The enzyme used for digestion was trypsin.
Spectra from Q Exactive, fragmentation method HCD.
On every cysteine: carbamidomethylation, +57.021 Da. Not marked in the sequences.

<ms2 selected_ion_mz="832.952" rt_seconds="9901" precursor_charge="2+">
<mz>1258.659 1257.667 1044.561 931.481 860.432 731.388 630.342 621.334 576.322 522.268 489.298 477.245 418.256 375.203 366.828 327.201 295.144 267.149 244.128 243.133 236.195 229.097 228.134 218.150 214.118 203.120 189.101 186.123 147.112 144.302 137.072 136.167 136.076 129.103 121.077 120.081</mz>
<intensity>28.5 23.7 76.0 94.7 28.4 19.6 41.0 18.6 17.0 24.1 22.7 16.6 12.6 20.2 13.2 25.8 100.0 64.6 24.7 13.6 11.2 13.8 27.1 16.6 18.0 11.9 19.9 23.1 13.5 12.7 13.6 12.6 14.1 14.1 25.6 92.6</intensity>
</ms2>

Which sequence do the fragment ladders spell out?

At charge 2+, a precursor m/z of 832.952 gives a neutral mass of 1663.889 Da.

The y-ion series, read from the C-terminus, with a start of 19.018 (water plus a proton):
y1 147.112: +128.094 = K
y2 218.150: +71.038 = A
y(n) 630.342: +412.192 = a gap, left open
y(n) 731.388: +101.046 = T
y(n) 860.432: +129.044 = E
y(n) 931.481: +71.049 = A
y(n) 1044.561: +113.080 = L/I
y(n) 1257.667: +213.106 = possibly G + R, or N + V
Delta (MH+ - last y): 407.23 = a gap, left open

From the N-terminus, the b series, with one proton (1.007) as its origin:
b2 295.144: +294.137 = possibly F + F
b4 522.268: +227.124 = possibly A + R, or L/I + N, or Q + V
b5 621.334: +99.066 = V

Joining the ladders at b 295.144 and y 1257.667: 113.09 = L/I
Joining the ladders at b 522.268 and y 1257.667: 114.03 = N

From these steps alone: {294.137}LNVLAET{412.192}AK. Each L may be isoleucine.

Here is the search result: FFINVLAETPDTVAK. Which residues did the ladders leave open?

294.137 = FF (calculated 294.137)
412.192 = PDTV (calculated 412.196)
Peptide mass: 1663.882 Da (calculated).

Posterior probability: 99%
Annotated peaks:
imm F	120.08
y1-H2O	129.10
y1	147.11
internal NV-CO	186.12
internal NV	214.12
y2	218.15
internal IN	228.13
a2	267.15
b2	295.14
internal INV	327.20
internal FIN	375.20
b4	522.27
b5	621.33
y6	630.34
y7	731.39
y8	860.43
y9	931.48
y10	1044.56
y12	1257.67